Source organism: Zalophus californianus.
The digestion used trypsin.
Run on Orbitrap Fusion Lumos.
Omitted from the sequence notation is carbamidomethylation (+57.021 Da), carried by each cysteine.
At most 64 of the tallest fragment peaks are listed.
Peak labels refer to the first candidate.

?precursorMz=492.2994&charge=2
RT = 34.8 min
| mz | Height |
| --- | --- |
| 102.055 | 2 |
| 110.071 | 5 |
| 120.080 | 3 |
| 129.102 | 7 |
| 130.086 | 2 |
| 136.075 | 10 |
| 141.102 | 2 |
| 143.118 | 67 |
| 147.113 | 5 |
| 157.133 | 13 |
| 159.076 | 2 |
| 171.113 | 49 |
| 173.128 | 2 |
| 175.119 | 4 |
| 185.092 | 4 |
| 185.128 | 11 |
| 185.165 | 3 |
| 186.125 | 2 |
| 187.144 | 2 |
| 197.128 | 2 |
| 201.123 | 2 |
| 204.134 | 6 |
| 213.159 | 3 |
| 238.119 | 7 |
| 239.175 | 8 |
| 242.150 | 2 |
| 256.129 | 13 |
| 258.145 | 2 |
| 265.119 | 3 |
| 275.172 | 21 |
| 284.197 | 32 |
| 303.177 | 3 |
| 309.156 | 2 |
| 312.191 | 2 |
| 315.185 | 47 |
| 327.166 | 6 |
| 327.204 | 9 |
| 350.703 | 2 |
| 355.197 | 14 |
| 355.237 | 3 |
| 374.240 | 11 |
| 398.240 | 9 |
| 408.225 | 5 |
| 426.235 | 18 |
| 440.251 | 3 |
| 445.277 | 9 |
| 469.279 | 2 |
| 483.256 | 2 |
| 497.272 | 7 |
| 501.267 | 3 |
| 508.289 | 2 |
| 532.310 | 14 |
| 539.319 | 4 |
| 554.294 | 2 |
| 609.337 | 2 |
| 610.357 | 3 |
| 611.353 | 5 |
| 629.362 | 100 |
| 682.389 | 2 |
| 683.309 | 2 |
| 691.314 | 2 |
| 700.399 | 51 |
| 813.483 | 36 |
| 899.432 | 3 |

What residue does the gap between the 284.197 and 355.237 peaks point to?
The gap amounts to 71.040; the matching residue is alanine (A) at residue mass 71.037.

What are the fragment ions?
147.113 y1 | 204.134 y2 | 275.172 y3 | 374.240 y4 | 445.277 y5 | 532.310 y6 | 629.362 y7 | 315.185 y7(2+) | 700.399 y8 | 350.703 y8(2+) | 813.483 y9 | 171.113 b2 | 284.197 b3 | 355.237 b4 | 539.319 b6 | 610.357 b7 | 129.102 y1-H2O | 130.086 y1-NH3 | 186.125 y2-H2O | 258.145 y3-NH3 | 611.353 y7-H2O | 682.389 y8-H2O | 398.240 y9-H2O(2+) | 143.118 a2 | 157.133 internal IA-CO | 159.076 internal SA | 185.092 internal PS | 185.128 internal IA | 185.165 internal VI-CO | 213.159 internal VI | 238.119 internal APS-H2O | 242.150 internal AVA | 256.129 internal APS | 327.166 internal APSA | 355.197 internal PSAV | 426.235 internal PSAVA | 483.256 internal PSAVAG

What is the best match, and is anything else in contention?
AVIAPSAVAGK
ID confidence: confident, 99%